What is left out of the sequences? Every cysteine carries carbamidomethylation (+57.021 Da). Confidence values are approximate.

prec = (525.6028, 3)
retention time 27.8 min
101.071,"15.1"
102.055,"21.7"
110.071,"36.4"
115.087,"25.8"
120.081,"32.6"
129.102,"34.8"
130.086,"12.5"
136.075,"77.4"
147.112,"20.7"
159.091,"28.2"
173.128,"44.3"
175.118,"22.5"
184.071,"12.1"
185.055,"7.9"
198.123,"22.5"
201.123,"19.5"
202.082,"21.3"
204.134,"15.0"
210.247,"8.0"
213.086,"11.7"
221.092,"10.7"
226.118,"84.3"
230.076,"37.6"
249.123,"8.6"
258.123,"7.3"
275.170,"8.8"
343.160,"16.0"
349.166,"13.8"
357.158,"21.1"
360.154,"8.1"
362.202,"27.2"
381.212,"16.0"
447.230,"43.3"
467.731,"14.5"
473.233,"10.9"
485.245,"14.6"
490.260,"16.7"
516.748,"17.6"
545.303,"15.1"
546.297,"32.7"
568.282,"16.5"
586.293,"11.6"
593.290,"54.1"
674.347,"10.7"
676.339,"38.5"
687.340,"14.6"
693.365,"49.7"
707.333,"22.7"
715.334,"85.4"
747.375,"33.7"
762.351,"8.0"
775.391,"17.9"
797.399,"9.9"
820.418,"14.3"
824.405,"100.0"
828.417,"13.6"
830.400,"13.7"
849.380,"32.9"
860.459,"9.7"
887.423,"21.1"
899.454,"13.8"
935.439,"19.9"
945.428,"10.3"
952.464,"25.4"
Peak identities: b7 (715.334), y6 (676.339), y1-H2O (129.102), y7 (747.375), immonium W (159.091), y4 (362.202), immonium E (102.055), y1 (147.112), y5 (490.260), b6-H2O (568.282), immonium Q (101.071), y2 (204.134), a7 (687.340), b5 (485.245), b9 (899.454), b7-H2O^2+ (349.166), b8 (828.417), y1-NH3 (130.086), b6 (586.293), y5-NH3 (473.233), y8 (860.459), y3 (275.170)
Proposed sequence: REAAGTELAWQSAGK, 99%
Molecular formula: C67H107N21O23
Mass error: +1.1 ppm
Intensity explained: 31%
Bonds covered: 10 of 14
Protein match: Gelsolin-like protein 1 (LOC116300248, A0A6P8IA26)
Residues the ladder does not order: R1-G5

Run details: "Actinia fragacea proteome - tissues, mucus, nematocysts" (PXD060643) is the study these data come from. Organism: Actinia fragacea. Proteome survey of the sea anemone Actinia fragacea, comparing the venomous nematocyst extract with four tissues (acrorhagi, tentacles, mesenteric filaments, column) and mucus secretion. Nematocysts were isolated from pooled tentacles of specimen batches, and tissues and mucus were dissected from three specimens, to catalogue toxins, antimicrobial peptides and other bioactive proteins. Recorded for this sample: material: nematocysts; extract: SDT buffer protein extract, trypsin digest. The proteins were cleaved with trypsin. The peptides were measured on Q Exactive HF.